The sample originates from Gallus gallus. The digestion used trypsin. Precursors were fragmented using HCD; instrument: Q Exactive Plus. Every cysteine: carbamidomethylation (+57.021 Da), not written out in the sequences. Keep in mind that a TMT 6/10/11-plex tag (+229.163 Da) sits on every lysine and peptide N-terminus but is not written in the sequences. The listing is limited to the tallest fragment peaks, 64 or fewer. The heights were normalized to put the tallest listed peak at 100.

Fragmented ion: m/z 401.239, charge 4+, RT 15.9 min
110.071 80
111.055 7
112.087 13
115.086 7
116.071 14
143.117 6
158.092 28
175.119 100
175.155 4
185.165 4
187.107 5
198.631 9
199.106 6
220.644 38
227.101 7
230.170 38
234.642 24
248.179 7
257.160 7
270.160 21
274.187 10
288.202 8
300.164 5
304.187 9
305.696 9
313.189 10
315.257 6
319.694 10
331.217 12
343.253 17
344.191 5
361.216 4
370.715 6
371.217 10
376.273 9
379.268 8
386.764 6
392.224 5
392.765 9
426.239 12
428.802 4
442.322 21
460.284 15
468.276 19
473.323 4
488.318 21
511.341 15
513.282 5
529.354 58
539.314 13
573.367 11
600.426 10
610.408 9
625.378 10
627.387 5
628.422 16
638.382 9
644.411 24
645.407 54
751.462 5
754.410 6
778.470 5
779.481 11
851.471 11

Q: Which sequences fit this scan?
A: THAVLPEHSLLR (confident, 99%)

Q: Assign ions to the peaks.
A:
mz,ion
110.071,imm H
112.087,imm R-NH3
158.092,y1-NH3
175.119,y1
199.106,int. PE-CO
227.101,int. PE
230.170,tag ion
234.642,b2 2+
270.160,b3 2+
288.202,y2
304.187,y5-H2O 2+
313.189,y5 2+
319.694,b4 2+
331.217,b1
426.239,y7 2+
468.276,b2
488.318,y4
539.314,b3
625.378,y5
638.382,b4
751.462,b5
851.471,y7

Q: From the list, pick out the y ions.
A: y1, y2, y4, y5 and y7.

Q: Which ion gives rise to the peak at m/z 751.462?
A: Ion: b5. m/z: 751.462. Corresponds to the first 5 residues (THAVL), charge 1+.